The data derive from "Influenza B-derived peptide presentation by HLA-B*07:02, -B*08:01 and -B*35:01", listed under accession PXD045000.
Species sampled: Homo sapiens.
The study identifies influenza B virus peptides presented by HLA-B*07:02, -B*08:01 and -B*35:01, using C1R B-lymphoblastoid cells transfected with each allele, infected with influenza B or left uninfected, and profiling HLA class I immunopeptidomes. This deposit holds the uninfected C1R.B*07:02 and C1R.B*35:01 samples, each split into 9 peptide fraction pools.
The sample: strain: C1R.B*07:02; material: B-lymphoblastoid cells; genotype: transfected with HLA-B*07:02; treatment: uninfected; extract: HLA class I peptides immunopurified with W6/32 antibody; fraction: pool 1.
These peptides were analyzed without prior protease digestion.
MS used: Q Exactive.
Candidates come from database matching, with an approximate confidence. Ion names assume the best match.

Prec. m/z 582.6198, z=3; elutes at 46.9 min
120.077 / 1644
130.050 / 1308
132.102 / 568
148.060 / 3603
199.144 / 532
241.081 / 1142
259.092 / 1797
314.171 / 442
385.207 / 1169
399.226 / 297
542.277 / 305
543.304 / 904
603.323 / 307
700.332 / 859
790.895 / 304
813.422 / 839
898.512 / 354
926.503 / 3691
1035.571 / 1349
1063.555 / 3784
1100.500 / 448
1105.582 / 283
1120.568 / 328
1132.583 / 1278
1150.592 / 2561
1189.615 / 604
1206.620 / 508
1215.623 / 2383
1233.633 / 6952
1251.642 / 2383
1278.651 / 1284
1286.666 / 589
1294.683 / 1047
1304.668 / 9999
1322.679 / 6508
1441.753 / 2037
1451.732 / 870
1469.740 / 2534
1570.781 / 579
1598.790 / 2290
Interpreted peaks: 1304.668 -> b12-H2O+, 1233.633 -> b11-H2O+, 1322.679 -> b12+, 1063.555 -> b9+, 926.503 -> b8+, 148.060 -> y1+, 1150.592 -> b10+, 1469.740 -> b13+, 1251.642 -> b11+, 1598.790 -> b14+, 1441.753 -> a13+, 259.092 -> y2-H2O+, 1035.571 -> a9+, 130.050 -> y1-H2O+, 1132.583 -> b10-H2O+, 1294.683 -> a12+, 1451.732 -> b13-H2O+, 700.332 -> b6+, 813.422 -> b7+, 898.512 -> a8+, 790.895 -> b14-H2O++
Best match: SNNRLDLLHSTAFEE (99%)
Modified residues: none | Molecular formula: C74H116N22O27 | Theoretical neutral mass: 1744.8380 Da | Precursor mass error: -0.3 ppm | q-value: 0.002 | Organism: Homo sapiens | Order not fixed by the main ion series: S1-D6